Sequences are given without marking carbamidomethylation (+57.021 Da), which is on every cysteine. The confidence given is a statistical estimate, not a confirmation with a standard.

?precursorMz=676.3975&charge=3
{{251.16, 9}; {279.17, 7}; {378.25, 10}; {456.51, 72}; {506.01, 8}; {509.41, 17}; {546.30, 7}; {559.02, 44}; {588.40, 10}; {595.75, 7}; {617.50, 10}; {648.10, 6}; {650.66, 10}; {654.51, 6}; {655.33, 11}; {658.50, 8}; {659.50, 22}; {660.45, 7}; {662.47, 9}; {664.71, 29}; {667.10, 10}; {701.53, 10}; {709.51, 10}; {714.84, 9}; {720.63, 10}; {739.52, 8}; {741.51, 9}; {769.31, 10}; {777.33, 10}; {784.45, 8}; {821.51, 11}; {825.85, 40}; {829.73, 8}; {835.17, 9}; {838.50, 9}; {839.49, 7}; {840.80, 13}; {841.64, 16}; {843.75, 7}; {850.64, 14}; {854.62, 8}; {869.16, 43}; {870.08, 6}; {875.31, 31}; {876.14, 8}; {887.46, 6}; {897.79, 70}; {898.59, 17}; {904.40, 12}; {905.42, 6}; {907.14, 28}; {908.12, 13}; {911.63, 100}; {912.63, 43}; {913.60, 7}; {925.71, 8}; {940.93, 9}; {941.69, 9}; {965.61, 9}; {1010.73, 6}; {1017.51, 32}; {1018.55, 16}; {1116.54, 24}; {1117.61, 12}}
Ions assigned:
y5 588.40
y6 701.53
y8 911.63
y8(2+) 456.51
y9 1010.73
y9(2+) 506.01
y14(2+) 769.31
y15(2+) 825.85
y16(2+) 875.31
b2 279.17
b3 378.25
b8 904.40
b9 1017.51
b9(2+) 509.41
b10 1116.54
b10(2+) 559.02
b13(2+) 720.63
b14(2+) 784.45
b16(2+) 897.79
b17(2+) 940.93
b8-NH3 887.46
a2 251.16
b8 iso1 905.42
y8 iso1 912.63
b9 iso1 1018.55
b10 iso1 1117.61
Top candidate: DYVLNEGILVPLLQLLSK (90%)
Mods: none
Monoisotopic mass: 2026.1714 Da
Mass error: -0.4 ppm
Intensity explained: 59%
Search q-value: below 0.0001
Observed mass: 2026.171 Da
Stretches of unproven order: D1-Y2, N5-I8, P11-L12

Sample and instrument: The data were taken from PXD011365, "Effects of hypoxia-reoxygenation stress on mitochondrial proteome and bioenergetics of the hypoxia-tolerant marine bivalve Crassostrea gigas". Material from Magallana gigas was analysed. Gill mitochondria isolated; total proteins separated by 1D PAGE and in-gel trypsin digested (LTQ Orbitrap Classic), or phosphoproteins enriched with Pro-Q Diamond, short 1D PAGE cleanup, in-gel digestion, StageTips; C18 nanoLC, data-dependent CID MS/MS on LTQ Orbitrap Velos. Sample details: material: gill mitochondria; extract: phosphoprotein-enriched mitochondrial proteins. Digestion protease: trypsin. Fragment masses are of low resolution, good to about 0.5 m/z.